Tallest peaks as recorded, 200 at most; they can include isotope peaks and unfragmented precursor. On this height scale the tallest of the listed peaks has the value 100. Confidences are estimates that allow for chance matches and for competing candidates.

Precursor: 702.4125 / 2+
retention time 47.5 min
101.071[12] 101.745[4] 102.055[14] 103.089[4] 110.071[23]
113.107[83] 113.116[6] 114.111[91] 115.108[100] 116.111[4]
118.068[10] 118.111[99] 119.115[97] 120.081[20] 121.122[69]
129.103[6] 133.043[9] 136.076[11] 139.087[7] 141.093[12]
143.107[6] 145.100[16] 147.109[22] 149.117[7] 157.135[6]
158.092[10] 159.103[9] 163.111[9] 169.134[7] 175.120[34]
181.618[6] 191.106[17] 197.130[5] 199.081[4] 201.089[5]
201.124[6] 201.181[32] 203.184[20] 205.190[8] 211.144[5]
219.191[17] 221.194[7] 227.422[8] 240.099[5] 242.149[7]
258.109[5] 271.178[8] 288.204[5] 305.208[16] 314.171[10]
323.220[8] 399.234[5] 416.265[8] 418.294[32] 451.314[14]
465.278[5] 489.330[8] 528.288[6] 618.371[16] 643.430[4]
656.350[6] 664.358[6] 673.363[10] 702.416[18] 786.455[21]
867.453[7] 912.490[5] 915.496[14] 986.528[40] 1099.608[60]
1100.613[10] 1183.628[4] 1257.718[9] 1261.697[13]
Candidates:
1) [iTRAQ8plex]-LAELQEQLR	almost certain
PTMs: an iTRAQ 8-plex tag on the N-terminus
Error: +1.3 ppm
Explained intensity: 67%
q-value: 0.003
Assignments: 115.108 is reporter | 118.111 is reporter | 119.115 is reporter | 114.111 is reporter | 113.107 is reporter | 121.122 is reporter | 1099.608 is b7-NH3 | 986.528 is y8 | 175.120 is y1 | 418.294 is b1 | 786.455 is y6 | 702.416 is precursor^2+ | 618.371 is b3 | 102.055 is Imm-E | 915.496 is y7 | 101.071 is Imm-Q | 158.092 is y1-NH3 | 314.171 is int AEL | 673.363 is y5 | 1100.613 is b7-NH3 M+1 | 416.265 is y3 | 489.330 is b2 | 271.178 is y2-NH3 | 528.288 is y4-NH3 | 113.116 is reporter | 656.350 is y5-NH3 | 399.234 is y3-NH3 | 288.204 is y2 | 116.111 is reporter

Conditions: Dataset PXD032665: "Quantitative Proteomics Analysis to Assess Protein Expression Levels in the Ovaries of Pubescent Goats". The biological material was derived from Capra hircus. Experimental condition: strain: Anhui white goat; material: ovary; itraq mix: prepubertal and pubertal ovaries. The proteins were cleaved with trypsin. Acquisition was done on Q Exactive HF.